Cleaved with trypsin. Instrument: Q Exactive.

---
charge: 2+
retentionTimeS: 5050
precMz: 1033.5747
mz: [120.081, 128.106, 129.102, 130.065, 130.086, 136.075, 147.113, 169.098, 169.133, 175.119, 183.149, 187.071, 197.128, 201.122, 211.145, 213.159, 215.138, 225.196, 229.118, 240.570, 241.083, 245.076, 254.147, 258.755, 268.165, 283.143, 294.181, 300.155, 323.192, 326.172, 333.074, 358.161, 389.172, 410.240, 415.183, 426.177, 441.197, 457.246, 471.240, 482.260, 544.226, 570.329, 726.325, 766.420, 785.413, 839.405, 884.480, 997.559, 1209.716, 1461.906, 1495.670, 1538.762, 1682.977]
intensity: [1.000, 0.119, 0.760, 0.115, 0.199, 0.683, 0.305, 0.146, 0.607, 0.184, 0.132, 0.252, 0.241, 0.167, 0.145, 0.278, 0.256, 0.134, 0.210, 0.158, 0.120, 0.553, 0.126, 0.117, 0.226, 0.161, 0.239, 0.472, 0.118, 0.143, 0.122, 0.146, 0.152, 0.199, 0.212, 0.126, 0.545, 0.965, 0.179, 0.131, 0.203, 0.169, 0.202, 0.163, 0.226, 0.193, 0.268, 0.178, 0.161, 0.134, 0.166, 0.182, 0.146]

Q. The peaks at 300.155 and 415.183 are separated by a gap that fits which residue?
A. Gap: 115.028 | Match: aspartate (D) | Residue mass: 115.027

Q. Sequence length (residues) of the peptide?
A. Number of residues: 18.

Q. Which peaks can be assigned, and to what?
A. y(1)+ +K (147.11); y(2)+ +F (294.18); y(3)+ +Y (457.25); y(4)+ +I (570.33); y(6)+ +NT (785.41); y(7)+ +V (884.48); y(8)+ +L (997.56); y(10)+ +LV (1209.72); b(2)+ +DA (187.07); b(3)+ +I (300.16); b(4)+ +D (415.18); b(5)+ +E (544.23); y(1)-H2O+ (129.10); y(1)-NH3+ (130.09); b(8)-H2O+ (839.41); int LT-H2O (197.13); int TV (201.12); int VL (213.16); int LT (215.14); int ID (229.12); int DE (245.08); int IDE (358.16); imm(F) (120.08); imm(Y) (136.08)

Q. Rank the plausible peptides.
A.
* DAIDELTVLVLVNTIYFK [almost certain, 99%]

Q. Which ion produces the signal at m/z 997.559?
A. The annotation at m/z 997.559 is y(8)+, which stands for the last 8 residues (LVNTIYFK), charge 1+.

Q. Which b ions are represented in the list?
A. b2, b3, b4 and b5.

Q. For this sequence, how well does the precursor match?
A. theoretical_mz=1033.5746; error=+0.1 ppm.